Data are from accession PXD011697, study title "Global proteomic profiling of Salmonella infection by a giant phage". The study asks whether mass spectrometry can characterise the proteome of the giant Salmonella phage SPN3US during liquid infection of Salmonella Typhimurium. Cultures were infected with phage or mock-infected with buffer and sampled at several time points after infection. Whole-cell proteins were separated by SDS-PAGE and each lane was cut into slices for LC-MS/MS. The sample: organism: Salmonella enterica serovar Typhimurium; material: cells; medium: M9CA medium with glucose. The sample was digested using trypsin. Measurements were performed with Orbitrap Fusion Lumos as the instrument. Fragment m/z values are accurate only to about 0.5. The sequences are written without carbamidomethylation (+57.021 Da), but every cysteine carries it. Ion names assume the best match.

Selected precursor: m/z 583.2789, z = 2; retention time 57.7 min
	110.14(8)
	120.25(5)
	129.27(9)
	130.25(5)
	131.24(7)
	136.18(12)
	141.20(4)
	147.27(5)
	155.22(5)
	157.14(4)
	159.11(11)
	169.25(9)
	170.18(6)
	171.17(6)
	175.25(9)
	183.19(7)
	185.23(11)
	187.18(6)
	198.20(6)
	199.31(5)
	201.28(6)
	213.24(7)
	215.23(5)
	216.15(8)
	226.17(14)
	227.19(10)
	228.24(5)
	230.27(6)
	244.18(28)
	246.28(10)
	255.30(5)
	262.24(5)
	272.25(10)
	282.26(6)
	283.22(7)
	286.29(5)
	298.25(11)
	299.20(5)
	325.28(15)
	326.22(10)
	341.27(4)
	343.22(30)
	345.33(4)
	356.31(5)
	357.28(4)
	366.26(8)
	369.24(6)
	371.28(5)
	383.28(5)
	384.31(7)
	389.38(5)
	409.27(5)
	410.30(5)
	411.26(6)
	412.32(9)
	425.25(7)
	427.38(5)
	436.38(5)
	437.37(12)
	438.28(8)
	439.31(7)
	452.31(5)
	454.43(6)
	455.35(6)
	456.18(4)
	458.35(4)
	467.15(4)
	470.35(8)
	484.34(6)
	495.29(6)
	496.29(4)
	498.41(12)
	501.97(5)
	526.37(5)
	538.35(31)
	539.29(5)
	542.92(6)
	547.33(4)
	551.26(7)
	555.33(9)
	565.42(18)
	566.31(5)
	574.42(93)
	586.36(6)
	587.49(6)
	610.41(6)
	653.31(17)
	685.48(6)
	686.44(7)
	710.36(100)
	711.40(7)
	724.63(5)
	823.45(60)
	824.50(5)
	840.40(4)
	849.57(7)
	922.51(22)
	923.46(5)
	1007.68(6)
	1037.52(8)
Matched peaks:
- y1, 175.25
- y2, 262.24
- y3, 425.25
- y4, 538.35
- y5, 653.31
- y6, 710.36
- y7, 823.45
- y7^2, 412.32
- y8, 922.51
- y9, 1037.52
- b2, 244.18
- b3, 343.22
- y1-18, 157.14
- b2-18, 226.17
- b3-18, 325.28
- b5-18, 495.29
- b6-18, 610.41
- a2, 216.15
- precursor-18^2, 574.42
- y4 13C, 539.29
- y6 13C, 711.40
- y7 13C, 824.50
- y8 13C, 923.46
Best candidate: QDVLGDLM(diox)SR (90%)
PTMs: dioxidation on M8
Cleavages seen: 9 of 9
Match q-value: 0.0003
Observed mass: 1164.543 Da